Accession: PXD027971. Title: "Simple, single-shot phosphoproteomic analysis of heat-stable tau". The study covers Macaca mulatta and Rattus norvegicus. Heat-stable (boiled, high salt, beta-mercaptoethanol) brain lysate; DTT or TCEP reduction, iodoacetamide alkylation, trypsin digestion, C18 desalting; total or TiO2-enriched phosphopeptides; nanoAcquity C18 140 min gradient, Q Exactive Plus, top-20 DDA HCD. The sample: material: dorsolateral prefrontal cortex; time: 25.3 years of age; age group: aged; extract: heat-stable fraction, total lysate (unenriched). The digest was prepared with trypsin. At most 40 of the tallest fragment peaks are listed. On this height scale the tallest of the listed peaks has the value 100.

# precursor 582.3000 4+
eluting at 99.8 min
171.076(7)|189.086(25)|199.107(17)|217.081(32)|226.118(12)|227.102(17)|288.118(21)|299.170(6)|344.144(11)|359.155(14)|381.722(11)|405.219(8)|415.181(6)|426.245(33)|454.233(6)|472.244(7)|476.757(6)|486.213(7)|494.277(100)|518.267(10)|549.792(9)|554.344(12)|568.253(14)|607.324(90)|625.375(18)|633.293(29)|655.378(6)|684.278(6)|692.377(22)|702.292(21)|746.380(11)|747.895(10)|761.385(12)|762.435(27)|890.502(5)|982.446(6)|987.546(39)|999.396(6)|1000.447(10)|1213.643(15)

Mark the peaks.
ion	m/z
a2	189.09
int PE-CO	199.11
b2	217.08
int PQ	226.12
int PE	227.10
b3	288.12
int LQG	299.17
int LDD	344.14
b4	359.16
y7++	381.72
y11+++	405.22
int ALDD	415.18
y4	426.25
b5-H2O	454.23
b5	472.24
y9++	494.28
y10-H2O++	549.79
y5	554.34
y11++	607.32
y6	625.38
b7-H2O	684.28
y13++	692.38
b7	702.29
y14-NH3++	747.90
y7	762.44
y8	890.50
b10-H2O	982.45
y9	987.55
b10	1000.45
y11	1213.64

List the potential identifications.
SEAALDDLQGLPEPQHAKPGPR
ID confidence: near certain

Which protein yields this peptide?
CRACD like (CRACDL, A0A1D5Q703, Macaca mulatta), residues 708 to 729 (other genes whose proteins hold it: 1).

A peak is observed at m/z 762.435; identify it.
m/z 762.435 is identified as y7, representing the last 7 residues (HAKPGPR), charge 1+.

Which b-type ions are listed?
b2, b3, b4, b5, b7 and b10.

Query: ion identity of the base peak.
m/z 494.277 is due to y9++, that is, the last 9 residues (PQHAKPGPR), charge 2+.